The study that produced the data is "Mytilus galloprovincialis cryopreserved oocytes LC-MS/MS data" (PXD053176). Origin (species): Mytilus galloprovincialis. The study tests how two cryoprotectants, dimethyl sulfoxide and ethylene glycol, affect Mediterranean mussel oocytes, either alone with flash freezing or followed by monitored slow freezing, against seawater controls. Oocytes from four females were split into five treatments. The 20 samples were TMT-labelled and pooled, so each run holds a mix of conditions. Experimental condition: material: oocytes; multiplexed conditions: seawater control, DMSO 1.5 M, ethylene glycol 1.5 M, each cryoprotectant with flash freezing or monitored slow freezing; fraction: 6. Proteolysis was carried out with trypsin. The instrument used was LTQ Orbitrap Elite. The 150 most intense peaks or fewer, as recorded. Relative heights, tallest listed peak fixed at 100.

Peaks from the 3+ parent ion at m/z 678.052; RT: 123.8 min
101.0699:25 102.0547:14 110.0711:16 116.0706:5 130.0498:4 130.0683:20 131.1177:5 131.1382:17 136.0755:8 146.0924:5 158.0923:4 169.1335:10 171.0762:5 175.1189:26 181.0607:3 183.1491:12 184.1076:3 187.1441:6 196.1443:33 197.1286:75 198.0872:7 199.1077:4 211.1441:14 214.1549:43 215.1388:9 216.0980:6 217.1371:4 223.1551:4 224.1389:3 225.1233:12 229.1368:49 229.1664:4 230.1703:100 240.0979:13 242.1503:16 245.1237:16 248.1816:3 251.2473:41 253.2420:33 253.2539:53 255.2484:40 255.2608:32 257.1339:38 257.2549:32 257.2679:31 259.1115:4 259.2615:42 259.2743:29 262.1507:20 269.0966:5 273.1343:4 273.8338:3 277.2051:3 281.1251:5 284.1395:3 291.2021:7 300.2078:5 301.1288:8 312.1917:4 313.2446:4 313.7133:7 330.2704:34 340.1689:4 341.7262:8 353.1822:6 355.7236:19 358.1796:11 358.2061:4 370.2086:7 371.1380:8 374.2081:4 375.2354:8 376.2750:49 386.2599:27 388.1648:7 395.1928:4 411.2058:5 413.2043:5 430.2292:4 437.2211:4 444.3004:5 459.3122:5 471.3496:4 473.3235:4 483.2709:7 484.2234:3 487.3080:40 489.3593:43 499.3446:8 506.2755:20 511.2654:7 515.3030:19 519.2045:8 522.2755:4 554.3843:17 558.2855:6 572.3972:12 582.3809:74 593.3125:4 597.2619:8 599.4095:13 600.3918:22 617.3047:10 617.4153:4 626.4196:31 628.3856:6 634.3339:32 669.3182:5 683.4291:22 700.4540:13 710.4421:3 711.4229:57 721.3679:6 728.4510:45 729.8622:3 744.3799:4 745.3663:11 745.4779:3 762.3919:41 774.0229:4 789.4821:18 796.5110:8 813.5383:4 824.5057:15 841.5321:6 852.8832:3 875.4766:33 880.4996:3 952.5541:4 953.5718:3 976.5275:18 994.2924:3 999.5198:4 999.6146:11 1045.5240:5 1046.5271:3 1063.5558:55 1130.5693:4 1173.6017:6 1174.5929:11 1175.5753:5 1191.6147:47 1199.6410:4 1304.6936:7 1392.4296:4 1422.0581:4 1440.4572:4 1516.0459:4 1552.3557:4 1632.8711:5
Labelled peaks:
| m/z | ion |
|---|---|
| 101.07 | a1 |
| 102.05 | E immonium |
| 131.14 | tag reporter |
| 158.09 | y1-NH3 |
| 175.12 | y1 |
| 214.15 | a2 |
| 224.14 | b2-H2O |
| 225.12 | b2-NH3 |
| 230.17 | intact tag |
| 242.15 | b2 |
| 245.12 | y2-NH3 |
| 262.15 | y2 |
| 291.20 | b3-H2O++ |
| 300.21 | b3++ |
| 355.72 | b4-H2O++ |
| 358.21 | y3-NH3 |
| 370.21 | internal-LQQ |
| 375.24 | y3 |
| 388.16 | internal-QQM |
| 430.23 | internal-IQST |
| 506.28 | y4 |
| 582.38 | b3-NH3 |
| 599.41 | b3 |
| 600.39 | internal-IK[+229.1629]E |
| 617.30 | y5-NH3 |
| 634.33 | y5 |
| 700.45 | a4 |
| 710.44 | b4-H2O |
| 711.42 | b4-NH3 |
| 728.45 | b4 |
| 744.38 | y6-H2O |
| 745.37 | y6-NH3 |
| 762.39 | y6 |
| 813.54 | a5 |
| 824.51 | b5-NH3 |
| 841.53 | b5 |
| 875.48 | y7 |
| 952.55 | y14++ |
| 976.53 | y8 |
| 1063.56 | y9 |
| 1173.60 | y10-H2O |
| 1174.59 | y10-NH3 |
| 1191.61 | y10 |
| 1304.69 | y11 |
Hits:
- QIK[+229.1629]EIQSTLQQMISR (confidence 99%)
Elemental formula: C84[13C]4H155N24[15N]O27S
Matched intensity: 41%
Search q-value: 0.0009
Protein: Vitellogenin (MGAL_10B083961, A0A8B6F3S5)
Protein positions: 1985-1999
Organism: Mytilus galloprovincialis
Observed mass: 2031.134 Da